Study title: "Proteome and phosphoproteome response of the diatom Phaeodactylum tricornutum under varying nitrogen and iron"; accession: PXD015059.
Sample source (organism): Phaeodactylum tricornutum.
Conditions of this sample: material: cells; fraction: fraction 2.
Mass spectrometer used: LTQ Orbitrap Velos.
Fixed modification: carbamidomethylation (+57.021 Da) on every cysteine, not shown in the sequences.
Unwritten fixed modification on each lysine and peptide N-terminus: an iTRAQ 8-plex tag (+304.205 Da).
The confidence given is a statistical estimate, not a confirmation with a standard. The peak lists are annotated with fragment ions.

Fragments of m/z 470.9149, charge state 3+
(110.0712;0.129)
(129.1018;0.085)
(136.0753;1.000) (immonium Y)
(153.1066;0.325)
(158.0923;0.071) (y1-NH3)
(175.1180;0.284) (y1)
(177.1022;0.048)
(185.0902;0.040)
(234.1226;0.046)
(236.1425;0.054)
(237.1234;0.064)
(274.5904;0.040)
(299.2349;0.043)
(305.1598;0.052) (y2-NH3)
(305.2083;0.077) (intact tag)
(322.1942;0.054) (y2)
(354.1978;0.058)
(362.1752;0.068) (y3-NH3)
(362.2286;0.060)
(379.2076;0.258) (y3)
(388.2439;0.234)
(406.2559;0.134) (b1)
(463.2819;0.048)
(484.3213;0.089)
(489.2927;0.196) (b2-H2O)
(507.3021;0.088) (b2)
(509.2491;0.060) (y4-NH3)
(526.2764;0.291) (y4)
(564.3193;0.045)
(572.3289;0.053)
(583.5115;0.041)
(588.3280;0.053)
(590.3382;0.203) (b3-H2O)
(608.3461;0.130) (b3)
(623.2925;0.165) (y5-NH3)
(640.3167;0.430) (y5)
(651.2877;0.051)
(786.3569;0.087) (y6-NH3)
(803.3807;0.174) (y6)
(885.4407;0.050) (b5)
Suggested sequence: TTTYNFGFR [0.99]
PTMs: only the fixed ones
Elemental formula: C58[13C]7H95N16[15N]O18
Precursor mass error: -1.2 ppm